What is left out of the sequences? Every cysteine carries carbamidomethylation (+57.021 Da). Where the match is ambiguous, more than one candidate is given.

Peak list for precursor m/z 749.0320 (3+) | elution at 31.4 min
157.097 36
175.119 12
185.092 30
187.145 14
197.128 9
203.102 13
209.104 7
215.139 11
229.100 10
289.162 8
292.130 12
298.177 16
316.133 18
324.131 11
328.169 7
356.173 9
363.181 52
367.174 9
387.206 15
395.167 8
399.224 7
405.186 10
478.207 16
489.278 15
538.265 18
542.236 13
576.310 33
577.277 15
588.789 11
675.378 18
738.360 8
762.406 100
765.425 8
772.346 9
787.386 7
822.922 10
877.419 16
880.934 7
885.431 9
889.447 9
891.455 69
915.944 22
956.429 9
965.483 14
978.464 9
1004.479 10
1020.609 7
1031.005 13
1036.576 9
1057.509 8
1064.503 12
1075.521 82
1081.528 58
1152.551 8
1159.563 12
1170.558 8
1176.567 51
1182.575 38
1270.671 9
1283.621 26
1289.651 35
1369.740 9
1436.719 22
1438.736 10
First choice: SPMVADAHFITPTDGKVN(deam)GMR
Probability: 99%
PTMs: deamidation on N18
Formula: C96H153N27O31S2
Theoretical neutral mass: 2244.0667 Da
Explained intensity: 51%
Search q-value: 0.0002
Precursor neutral mass: 2244.074 Da
Peak labels:
ion	m/z
y10	1075.521
y3	363.181
y11	1176.567
a2	157.097
y12	1289.651
b2	185.092
y13	1436.719
y17 2+	915.944
b3	316.133
y10 2+	538.265
y4	478.207
y8	877.419
y5	577.277
y18 2+	965.483
int(IT-CO)	187.145
y19 2+	1031.005
y1	175.119
y11 2+	588.789
int(DAH)	324.131
int(IT)	215.139
b8 2+	405.186
int(PM)	229.100
b9	956.429
y9	978.464
int(AHF)	356.173
int(IT-H2O)	197.128
int(ADAH)	395.167
b11-H2O	1152.551
b11	1170.558
y10-H2O	1057.509
y14 2+	787.386
int(PMV)	328.169
int(AH)	209.104

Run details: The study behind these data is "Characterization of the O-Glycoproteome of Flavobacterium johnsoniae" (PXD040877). Organism(s): Flavobacterium johnsoniae UW101. Proteins were cut into peptides with trypsin. For these measurements the instrument was Orbitrap Fusion Lumos.